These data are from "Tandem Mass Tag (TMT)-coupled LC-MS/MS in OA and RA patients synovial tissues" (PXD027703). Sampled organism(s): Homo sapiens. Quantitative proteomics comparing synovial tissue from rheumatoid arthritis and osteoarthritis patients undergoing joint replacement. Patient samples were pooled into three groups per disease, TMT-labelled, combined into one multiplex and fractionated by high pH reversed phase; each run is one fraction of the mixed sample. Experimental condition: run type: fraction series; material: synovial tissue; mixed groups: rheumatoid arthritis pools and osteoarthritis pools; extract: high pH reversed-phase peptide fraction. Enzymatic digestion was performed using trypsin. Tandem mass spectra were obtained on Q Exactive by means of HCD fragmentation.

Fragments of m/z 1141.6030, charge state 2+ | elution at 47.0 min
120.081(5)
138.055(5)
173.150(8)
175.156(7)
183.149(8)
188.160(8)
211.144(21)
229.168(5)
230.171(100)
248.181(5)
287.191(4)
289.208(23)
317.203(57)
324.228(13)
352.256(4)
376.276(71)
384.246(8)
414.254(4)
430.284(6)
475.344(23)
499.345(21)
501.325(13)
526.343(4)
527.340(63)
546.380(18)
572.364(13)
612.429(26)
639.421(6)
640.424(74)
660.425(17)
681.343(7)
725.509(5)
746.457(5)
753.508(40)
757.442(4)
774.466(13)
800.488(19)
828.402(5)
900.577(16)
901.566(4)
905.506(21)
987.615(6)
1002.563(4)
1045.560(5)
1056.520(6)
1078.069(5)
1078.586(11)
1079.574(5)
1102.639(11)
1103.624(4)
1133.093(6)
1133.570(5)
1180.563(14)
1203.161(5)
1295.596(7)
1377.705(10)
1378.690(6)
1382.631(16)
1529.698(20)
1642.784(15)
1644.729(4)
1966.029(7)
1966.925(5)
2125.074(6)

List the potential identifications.
(+229.16)-SPLIIFSDC(+57.02)DMNNAVK(+229.16) (almost certain, 99%)

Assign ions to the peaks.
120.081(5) F immonium
138.055(5) unknown
173.150(8) unknown
175.156(7) unknown
183.149(8) internal-PL-CO
188.160(8) unknown
211.144(21) internal-PL
229.168(5) unknown
230.171(100) tag ion
248.181(5) unknown
287.191(4) unknown
289.208(23) a1+
317.203(57) b1+
324.228(13) internal-PLI
352.256(4) unknown
376.276(71) y1+
384.246(8) unknown
414.254(4) b2+
430.284(6) unknown
475.344(23) y2+
499.345(21) a3+
501.325(13) unknown
526.343(4) unknown
527.340(63) b3+
546.380(18) y3+
572.364(13) unknown
612.429(26) a4+
639.421(6) unknown
640.424(74) b4+
660.425(17) y4+
681.343(7) unknown
725.509(5) a5+
746.457(5) unknown
753.508(40) b5+
757.442(4) y5-NH3+
774.466(13) y5+
800.488(19) unknown
828.402(5) unknown
900.577(16) b6+
901.566(4) unknown
905.506(21) y6+
987.615(6) b7+
1002.563(4) unknown
1045.560(5) unknown
1056.520(6) unknown
1078.069(5) unknown
1078.586(11) unknown
1079.574(5) unknown
1102.639(11) b8+
1103.624(4) unknown
1133.093(6) p-NH3++
1133.570(5) unknown
1180.563(14) y8+
1203.161(5) unknown
1295.596(7) y9+
1377.705(10) b10+
1378.690(6) unknown
1382.631(16) y10+
1529.698(20) y11+
1642.784(15) y12+
1644.729(4) unknown
1966.029(7) y15+
1966.925(5) unknown
2125.074(6) unknown

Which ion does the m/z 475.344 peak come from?
m/z 475.344 is due to y2+, that is, the last 2 residues (VK), charge 1+.

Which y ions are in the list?
y1, y2, y3, y4, y5, y6, y8, y9, y10, y11, y12 and y15.

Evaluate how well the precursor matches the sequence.
The theoretical value, m/z 1141.5999, yields a relative error of +2.7 ppm.

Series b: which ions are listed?
b1, b2, b3, b4, b5, b6, b7, b8 and b10.